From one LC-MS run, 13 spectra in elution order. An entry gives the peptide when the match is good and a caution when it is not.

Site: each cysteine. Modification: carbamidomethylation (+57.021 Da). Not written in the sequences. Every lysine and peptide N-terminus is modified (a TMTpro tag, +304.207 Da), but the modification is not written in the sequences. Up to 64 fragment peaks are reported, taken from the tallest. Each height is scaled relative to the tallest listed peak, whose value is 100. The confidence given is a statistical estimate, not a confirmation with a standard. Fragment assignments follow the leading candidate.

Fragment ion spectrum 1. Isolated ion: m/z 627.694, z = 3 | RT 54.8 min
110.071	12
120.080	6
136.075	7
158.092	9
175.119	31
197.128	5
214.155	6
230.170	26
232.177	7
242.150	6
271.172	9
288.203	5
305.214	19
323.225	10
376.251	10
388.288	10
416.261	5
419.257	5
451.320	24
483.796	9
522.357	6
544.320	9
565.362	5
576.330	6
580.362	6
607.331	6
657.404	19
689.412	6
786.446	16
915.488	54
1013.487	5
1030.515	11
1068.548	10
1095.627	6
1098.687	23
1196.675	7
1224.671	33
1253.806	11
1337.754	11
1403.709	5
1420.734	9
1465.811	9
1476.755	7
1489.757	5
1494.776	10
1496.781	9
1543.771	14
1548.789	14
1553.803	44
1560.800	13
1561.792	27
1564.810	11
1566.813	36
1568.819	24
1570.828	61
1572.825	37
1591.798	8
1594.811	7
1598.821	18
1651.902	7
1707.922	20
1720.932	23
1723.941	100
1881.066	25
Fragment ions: 175.119: y1 | 288.203: y2 | 416.261: y3 | 544.320: y4 | 657.404: y5 | 786.446: y6 | 915.488: y7 | 1030.515: y8 | 419.257: b1 | 483.796: b3 2+ | 1095.627: b4 | 1224.671: b5 | 1337.754: b6 | 1465.811: b7 | 158.092: y1-NH3 | 1013.487: y8-NH3 | 1196.675: a5 | 1881.066: precursor | 305.214: cleaved tag
Best hit: NKDEEIQQLR [0.99]

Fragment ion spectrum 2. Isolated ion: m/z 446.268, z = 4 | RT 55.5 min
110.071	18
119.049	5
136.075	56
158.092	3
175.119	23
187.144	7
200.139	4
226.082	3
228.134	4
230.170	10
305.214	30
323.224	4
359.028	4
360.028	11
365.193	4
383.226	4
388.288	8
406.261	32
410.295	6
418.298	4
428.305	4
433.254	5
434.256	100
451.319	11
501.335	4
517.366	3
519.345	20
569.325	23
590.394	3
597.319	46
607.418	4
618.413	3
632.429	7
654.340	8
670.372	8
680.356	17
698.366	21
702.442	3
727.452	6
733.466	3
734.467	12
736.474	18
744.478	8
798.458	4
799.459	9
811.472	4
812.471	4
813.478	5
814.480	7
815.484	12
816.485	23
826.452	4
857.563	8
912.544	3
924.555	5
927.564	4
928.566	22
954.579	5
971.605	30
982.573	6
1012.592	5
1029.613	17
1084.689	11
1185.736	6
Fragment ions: 175.119: y1 | 607.418: y2 | 744.478: y3 | 857.563: y4 | 971.605: y5 | 1084.689: y6 | 1185.736: y7 | 434.256: b1 | 597.319: b2 | 698.366: b3 | 158.092: y1-NH3 | 590.394: y2-NH3 | 727.452: y3-NH3 | 954.579: y5-NH3 | 680.356: b3-H2O | 406.261: a1 | 569.325: a2 | 670.372: a3 | 200.139: int IN-CO | 228.134: int IN | 365.193: int NIH | 110.071: imm(H) | 136.075: imm(Y) | 305.214: cleaved tag
Best hit: EYTINIHKR [0.99]

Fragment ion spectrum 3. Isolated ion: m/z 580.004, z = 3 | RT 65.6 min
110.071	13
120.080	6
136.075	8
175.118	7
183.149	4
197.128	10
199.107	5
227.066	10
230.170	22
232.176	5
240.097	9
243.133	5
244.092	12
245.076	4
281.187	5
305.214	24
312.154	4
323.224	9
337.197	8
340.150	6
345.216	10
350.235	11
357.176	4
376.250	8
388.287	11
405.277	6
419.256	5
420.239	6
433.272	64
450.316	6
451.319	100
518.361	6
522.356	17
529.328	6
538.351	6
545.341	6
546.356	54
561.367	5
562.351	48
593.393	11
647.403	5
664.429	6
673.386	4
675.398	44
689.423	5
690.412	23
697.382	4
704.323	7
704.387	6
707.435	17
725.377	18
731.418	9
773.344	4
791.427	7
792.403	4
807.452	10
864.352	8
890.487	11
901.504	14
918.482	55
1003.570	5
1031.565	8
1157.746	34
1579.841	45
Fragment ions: 451.319: y1 | 707.435: y3 | 433.272: b1 | 546.356: b2 | 675.398: b3 | 918.482: b5 | 1031.565: b6 | 561.367: y2-H2O | 562.351: y2-NH3 | 689.423: y3-H2O | 690.412: y3-NH3 | 529.328: b2-NH3 | 405.277: a1 | 518.361: a2 | 647.403: a3 | 890.487: a5 | 1003.570: a6 | 227.066: int ED-H2O | 243.133: int LE | 244.092: int DQ | 245.076: int ED | 357.176: int DQL | 305.214: cleaved tag
Best hit: QLEDQLQQK [0.98]

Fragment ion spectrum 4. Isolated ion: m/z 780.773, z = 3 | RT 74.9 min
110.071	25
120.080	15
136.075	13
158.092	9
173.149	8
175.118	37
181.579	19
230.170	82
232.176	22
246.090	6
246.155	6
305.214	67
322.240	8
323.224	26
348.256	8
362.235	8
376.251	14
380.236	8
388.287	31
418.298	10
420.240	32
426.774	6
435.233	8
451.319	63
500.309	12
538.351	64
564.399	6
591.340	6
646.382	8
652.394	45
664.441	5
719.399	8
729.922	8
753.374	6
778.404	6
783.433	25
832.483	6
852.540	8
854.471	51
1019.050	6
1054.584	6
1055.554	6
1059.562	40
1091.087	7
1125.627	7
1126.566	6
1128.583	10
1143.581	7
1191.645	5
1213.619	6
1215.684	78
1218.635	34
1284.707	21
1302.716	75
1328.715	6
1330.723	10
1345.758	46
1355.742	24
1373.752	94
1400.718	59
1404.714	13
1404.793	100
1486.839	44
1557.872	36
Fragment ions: 451.319: y1 | 538.351: y2 | 652.394: y3 | 783.433: y4 | 854.471: y5 | 1125.627: y8 | 420.240: b1 | 852.540: b2 | 426.774: b2 2+ | 500.309: b3 2+ | 1215.684: b5 | 1302.716: b6 | 1373.752: b7 | 1486.839: b8 | 1557.872: b9 | 1284.707: b6-H2O | 1355.742: b7-H2O | 1345.758: a7 | 246.090: int MN | 120.080: imm(F) | 305.214: cleaved tag
Best hit: DKFTDSAIAMNSK [0.99]

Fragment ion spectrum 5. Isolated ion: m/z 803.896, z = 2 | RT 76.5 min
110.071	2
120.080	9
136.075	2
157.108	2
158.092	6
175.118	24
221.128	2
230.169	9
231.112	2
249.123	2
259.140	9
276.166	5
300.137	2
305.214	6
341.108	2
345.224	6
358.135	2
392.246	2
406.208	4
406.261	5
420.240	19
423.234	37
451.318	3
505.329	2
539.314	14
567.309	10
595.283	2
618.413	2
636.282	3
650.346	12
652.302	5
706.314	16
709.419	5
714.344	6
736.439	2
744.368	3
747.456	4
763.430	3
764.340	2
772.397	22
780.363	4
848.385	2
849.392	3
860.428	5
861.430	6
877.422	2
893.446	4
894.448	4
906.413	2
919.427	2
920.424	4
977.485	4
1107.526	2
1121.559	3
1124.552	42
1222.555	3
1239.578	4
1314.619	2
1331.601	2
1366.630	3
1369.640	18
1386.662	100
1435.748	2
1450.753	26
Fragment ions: 175.118: y1 | 276.166: y2 | 423.234: y3 | 595.283: y5 | 652.302: y6 | 780.363: y7 | 893.446: y8 | 420.240: b1 | 567.309: b2 | 714.344: b3 | 157.108: y1-H2O | 158.092: y1-NH3 | 259.140: y2-NH3 | 406.208: y3-NH3 | 650.346: b3-CH4SO | 763.430: b4-CH4SO | 392.246: a1 | 539.314: a2 | 358.135: int QGGD | 120.080: imm(F) | 305.214: cleaved tag | 894.448: y8 M+1
Best hit: DFM[Oxidation]IQGGDFTR [0.99]

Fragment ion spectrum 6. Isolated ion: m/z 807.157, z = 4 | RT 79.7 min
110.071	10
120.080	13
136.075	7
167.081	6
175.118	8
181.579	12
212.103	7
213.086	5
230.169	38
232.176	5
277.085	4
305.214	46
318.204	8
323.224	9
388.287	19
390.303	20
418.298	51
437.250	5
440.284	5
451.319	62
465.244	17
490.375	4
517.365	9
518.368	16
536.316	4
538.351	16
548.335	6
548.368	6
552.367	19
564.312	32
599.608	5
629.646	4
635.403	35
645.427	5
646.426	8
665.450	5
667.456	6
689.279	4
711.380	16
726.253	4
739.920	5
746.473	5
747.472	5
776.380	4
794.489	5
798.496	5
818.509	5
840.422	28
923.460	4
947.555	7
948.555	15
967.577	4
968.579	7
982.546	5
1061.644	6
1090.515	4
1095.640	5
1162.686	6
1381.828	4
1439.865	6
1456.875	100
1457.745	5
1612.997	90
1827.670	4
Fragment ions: 451.319: y1 | 538.351: y2 | 635.403: y3 | 318.204: y3 2+ | 465.244: b1 | 564.312: b2 | 711.380: b3 | 840.422: b4 | 437.250: a1 | 536.316: a2 | 120.080: imm(F) | 305.214: cleaved tag
Best hit: CVFEMPNENDKLNDM[Oxidation]EPSK [0.50]; or CVFEM[Oxidation]PNENDKLNDMEPSK [0.40]
Too few site-determining ions to place the modification firmly.
Probable second peptide in the scan: LVQTAELTK/2 at m/z 806.00, with 517.365: b2 | 552.367: y2 | 645.427: b3 | 665.450: y3 | 746.473: b4 | 794.489: y4

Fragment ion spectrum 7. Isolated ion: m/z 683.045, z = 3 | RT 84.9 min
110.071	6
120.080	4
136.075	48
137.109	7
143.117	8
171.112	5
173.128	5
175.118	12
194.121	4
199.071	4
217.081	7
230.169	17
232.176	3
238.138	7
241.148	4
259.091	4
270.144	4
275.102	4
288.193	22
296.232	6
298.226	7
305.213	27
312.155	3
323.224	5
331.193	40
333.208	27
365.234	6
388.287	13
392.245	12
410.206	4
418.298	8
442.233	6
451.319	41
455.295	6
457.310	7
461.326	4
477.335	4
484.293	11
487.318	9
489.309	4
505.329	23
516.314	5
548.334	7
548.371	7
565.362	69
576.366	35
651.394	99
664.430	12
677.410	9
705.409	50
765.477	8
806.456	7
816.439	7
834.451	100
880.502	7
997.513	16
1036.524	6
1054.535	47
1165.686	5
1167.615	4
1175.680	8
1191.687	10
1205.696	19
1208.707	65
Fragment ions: 451.319: y1 | 565.362: y2 | 664.430: y3 | 765.477: y4 | 880.502: y5 | 392.245: b1 | 505.329: b2 | 576.366: b3 | 705.409: b4 | 834.451: b5 | 997.513: b6 | 1054.535: b7 | 1167.615: b8 | 548.334: y2-NH3 | 487.318: b2-H2O | 816.439: b5-H2O | 1036.524: b7-H2O | 477.335: a2 | 548.371: a3 | 677.410: a4 | 806.456: a5 | 143.117: int GL-CO | 171.112: int GL | 199.071: int DT-H2O | 217.081: int DT | 259.091: int EE | 136.075: imm(Y) | 305.213: cleaved tag
Best hit: SLAEEYGLDTVNK [0.99]

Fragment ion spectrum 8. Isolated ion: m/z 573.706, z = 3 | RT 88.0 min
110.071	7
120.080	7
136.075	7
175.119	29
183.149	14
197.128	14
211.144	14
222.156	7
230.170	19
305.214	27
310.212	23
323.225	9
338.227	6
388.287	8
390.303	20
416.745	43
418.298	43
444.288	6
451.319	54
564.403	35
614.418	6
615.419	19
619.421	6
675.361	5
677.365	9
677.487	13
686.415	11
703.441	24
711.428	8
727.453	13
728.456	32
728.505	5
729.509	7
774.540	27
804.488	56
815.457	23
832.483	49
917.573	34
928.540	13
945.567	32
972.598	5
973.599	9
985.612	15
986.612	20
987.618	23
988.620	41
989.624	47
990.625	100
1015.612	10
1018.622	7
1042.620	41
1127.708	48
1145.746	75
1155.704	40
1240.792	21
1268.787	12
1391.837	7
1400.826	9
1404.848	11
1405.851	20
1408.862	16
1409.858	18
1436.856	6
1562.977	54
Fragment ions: 451.319: y1 | 564.403: y2 | 677.487: y3 | 774.540: y4 | 703.441: b3 | 832.483: b4 | 416.745: b4 2+ | 945.567: b5 | 1042.620: b6 | 1155.704: b7 | 1268.787: b8 | 1127.708: y7-H2O | 1240.792: y8-H2O | 686.415: b3-NH3 | 815.457: b4-NH3 | 928.540: b5-NH3 | 804.488: a4 | 917.573: a5 | 305.214: cleaved tag
Best hit: RLEEIPLIK [0.99]

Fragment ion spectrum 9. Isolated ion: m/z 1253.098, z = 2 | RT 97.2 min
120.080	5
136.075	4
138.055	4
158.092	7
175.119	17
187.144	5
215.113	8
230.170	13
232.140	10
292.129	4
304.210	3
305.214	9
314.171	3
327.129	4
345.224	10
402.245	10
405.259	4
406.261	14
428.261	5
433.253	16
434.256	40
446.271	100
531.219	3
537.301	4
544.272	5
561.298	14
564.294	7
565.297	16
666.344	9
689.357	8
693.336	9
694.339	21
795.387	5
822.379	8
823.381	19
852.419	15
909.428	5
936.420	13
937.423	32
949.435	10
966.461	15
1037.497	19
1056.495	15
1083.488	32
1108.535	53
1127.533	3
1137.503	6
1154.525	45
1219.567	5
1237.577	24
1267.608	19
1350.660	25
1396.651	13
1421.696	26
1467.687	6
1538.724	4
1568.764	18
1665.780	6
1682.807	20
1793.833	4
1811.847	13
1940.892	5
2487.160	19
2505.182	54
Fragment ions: 175.119: y1 | 232.140: y2 | 345.224: y3 | 446.271: y4 | 561.298: y5 | 689.357: y6 | 852.419: y7 | 966.461: y8 | 1037.497: y9 | 1108.535: y10 | 1237.577: y11 | 1350.660: y12 | 1421.696: y13 | 1568.764: y14 | 1682.807: y15 | 1811.847: y16 | 1940.892: y17 | 434.256: b1 | 565.297: b2 | 694.339: b3 | 823.381: b4 | 937.423: b5 | 158.092: y1-NH3 | 215.113: y2-NH3 | 428.261: y4-H2O | 544.272: y5-NH3 | 949.435: y8-NH3 | 1219.567: y11-H2O | 1665.780: y15-NH3 | 1793.833: y16-H2O | 406.261: a1 | 537.301: a2 | 666.344: a3 | 795.387: a4 | 909.428: a5 | 2505.182: precursor | 292.129: int YQ | 314.171: int ALE | 120.080: imm(F) | 136.075: imm(Y) | 305.214: cleaved tag
Best hit: EMEENFALEAANYQDTIGR [0.99]

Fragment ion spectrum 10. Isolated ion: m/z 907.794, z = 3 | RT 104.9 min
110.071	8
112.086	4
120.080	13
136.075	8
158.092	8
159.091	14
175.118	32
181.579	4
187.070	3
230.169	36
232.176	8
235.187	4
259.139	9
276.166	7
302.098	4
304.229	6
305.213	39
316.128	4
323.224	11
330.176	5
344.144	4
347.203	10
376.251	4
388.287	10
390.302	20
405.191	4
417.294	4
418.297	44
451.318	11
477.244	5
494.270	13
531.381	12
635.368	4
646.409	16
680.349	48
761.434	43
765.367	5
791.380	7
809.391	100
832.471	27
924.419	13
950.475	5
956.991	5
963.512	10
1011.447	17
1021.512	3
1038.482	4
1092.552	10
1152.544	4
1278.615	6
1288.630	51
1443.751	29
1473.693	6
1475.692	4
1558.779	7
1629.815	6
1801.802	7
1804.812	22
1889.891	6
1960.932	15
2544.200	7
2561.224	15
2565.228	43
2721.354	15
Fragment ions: 175.118: y1 | 276.166: y2 | 347.203: y3 | 494.270: y4 | 680.349: y5 | 809.391: y6 | 924.419: y7 | 1011.447: y8 | 1443.751: y9 | 1558.779: y10 | 1629.815: y11 | 1889.891: y13 | 1960.932: y14 | 1038.482: y15 2+ | 1152.544: y17 2+ | 418.297: b1 | 531.381: b2 | 646.409: b3 | 761.434: b4 | 832.471: b5 | 963.512: b6 | 1092.552: b7 | 1278.615: b9 | 956.991: b12 2+ | 1021.512: b13 2+ | 158.092: y1-NH3 | 259.139: y2-NH3 | 330.176: y3-NH3 | 477.244: y4-NH3 | 791.380: y6-H2O | 390.302: a1 | 2721.354: precursor | 187.070: int DA | 302.098: int DDA | 316.128: int EW | 344.144: int LDD | 405.191: int WFA | 635.368: int DKS | 112.086: imm(R-NH3) | 120.080: imm(F) | 159.091: imm(W) | 305.213: cleaved tag
Best hit: LLDDAMEADKSDEWFATR [0.99]

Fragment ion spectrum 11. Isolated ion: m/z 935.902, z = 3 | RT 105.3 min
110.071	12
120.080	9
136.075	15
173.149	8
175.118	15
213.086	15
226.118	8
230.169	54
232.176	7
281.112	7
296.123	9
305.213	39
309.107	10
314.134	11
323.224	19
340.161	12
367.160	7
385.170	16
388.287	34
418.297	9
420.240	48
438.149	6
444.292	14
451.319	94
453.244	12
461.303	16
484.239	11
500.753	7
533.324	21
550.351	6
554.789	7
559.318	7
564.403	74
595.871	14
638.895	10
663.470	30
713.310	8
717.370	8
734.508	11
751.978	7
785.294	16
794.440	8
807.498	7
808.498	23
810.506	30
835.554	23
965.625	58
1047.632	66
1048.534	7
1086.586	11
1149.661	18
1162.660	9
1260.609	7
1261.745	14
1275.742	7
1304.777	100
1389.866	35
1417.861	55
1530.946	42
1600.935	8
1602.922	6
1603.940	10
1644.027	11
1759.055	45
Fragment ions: 451.319: y1 | 564.403: y2 | 663.470: y3 | 734.508: y4 | 835.554: y5 | 1047.632: y7 | 1162.660: y8 | 1275.742: y9 | 420.240: b1 | 533.324: b2 | 965.625: b3 | 595.871: b5 2+ | 1304.777: b6 | 1417.861: b7 | 1530.946: b8 | 1644.027: b9 | 1759.055: b10 | 1389.866: a7 | 213.086: int DP | 226.118: int PQ | 296.123: int PDT-H2O | 314.134: int PDT | 340.161: int PQN | 385.170: int PDTA | 453.244: int PQNL | 484.239: int PDTAV | 305.213: cleaved tag
Best hit: DIKPQNLLLDPDTAVLK [0.99]

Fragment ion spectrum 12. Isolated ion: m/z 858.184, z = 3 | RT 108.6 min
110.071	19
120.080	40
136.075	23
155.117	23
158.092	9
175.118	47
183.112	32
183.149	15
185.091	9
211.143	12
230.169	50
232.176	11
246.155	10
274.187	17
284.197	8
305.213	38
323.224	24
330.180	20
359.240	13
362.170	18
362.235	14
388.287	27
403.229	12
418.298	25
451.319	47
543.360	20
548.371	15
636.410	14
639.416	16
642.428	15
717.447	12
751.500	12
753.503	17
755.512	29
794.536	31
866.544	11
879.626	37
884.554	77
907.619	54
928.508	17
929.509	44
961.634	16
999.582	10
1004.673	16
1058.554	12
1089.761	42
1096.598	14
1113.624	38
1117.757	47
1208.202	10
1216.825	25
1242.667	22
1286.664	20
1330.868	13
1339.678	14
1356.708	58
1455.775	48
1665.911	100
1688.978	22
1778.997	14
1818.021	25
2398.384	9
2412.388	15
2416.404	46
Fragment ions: 175.118: y1 | 246.155: y2 | 359.240: y3 | 543.360: y5 | 642.428: y6 | 755.512: y7 | 884.554: y8 | 999.582: y9 | 1113.624: y10 | 1242.667: y11 | 1356.708: y12 | 1455.775: y13 | 1665.911: y15 | 1778.997: y16 | 362.235: b1 | 794.536: b2 | 907.619: b3 | 1004.673: b4 | 1117.757: b5 | 1216.825: b6 | 1330.868: b7 | 1688.978: b10 | 1818.021: b11 | 158.092: y1-NH3 | 866.544: y8-H2O | 1096.598: y10-NH3 | 1339.678: y12-NH3 | 879.626: a3 | 1089.761: a5 | 183.149: int LP-CO | 211.143: int LP | 284.197: int LVA | 305.213: cleaved tag
Best hit: GKLPIVNENDELVAIIAR [0.99]

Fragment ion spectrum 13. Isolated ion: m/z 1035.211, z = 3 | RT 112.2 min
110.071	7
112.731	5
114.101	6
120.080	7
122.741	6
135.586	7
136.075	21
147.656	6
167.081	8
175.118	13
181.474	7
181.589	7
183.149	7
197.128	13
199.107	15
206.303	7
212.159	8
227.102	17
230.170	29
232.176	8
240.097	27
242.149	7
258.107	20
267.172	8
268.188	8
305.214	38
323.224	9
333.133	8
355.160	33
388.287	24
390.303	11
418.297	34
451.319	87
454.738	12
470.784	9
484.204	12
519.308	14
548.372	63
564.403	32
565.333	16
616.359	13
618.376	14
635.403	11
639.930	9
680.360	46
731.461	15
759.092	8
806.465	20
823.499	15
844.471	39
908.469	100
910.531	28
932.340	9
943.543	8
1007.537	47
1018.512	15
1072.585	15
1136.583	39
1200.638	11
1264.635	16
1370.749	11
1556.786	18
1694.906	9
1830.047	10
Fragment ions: 451.319: y1 | 564.403: y2 | 823.499: y4 | 910.531: y5 | 1556.786: y10 | 418.297: b1 | 565.333: b2 | 680.360: b3 | 908.469: b5 | 1007.537: b6 | 1136.583: b7 | 1264.635: b8 | 616.359: b3-CH4SO | 844.471: b5-CH4SO | 943.543: b6-CH4SO | 1072.585: b7-CH4SO | 1200.638: b8-CH4SO | 1370.749: b10-CH4SO | 390.303: a1 | 199.107: int PE-CO | 227.102: int PE | 240.097: int EQ-H2O | 242.149: int QL | 258.107: int EQ | 355.160: int PEQ | 484.204: int PEQE | 136.075: imm(Y) | 305.214: cleaved tag
Best hit: LM[Oxidation]DLDVEQLGIPEQEYSCVIK [0.99]

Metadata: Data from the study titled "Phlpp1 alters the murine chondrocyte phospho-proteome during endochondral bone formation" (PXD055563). Sample species: Mus musculus. Sample conditions: material: chondrocytes; extract: total protein (unenriched); fraction: 11. Proteins were cut into peptides with trypsin. Instrument used: Orbitrap Fusion Lumos.